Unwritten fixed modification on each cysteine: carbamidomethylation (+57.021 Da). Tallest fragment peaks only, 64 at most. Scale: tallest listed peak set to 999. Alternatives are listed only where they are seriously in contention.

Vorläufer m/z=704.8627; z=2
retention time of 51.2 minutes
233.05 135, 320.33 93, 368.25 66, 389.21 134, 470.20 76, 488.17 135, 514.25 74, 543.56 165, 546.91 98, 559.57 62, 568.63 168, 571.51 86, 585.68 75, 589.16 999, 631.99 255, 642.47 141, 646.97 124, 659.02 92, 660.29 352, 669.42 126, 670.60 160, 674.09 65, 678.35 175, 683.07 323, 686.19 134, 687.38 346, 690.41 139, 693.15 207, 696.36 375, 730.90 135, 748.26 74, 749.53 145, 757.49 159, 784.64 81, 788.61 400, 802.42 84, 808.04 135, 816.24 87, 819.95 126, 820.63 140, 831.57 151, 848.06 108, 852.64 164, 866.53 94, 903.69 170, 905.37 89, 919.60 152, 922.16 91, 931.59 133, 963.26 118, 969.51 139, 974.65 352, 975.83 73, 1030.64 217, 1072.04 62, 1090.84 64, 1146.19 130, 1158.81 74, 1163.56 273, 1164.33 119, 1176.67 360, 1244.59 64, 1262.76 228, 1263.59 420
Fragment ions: y6 (660.29), y7 +K (788.61), y8 +D (903.69), y9 +A (974.65), y11 +SD (1176.67), b2 +TM (233.05), b3 +S (320.33), b7 (749.53), b11 (1163.56), b12 +V (1262.76), b12++ (631.99), y5-H2O (571.51), y11-H2O (1158.81), b8-H2O (802.42), b12-H2O (1244.59), b5-H2O or y9++ (488.17), y11++ or y5 (589.16), y9 M+1 (975.83)
Top hit: TMSDADKAPFVVK
Posterior probability: 0.99
PTMs: none
Bond coverage: 8 of 12
Protein match: HMG box domain-containing protein (PHAVU_009G012000g, V7AQT2)
Residues: 85-97
Order not fixed by the main ion series: T1-M2, A8-V11

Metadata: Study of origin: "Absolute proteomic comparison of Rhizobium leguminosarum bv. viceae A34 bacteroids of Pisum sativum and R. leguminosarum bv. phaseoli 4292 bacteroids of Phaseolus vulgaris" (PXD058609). Conditions of this sample: material: root nodule bacteroids. Protein cleavage by trypsin. These are CID spectra acquired on LTQ Orbitrap. Fragment m/z values are accurate only to about 0.5.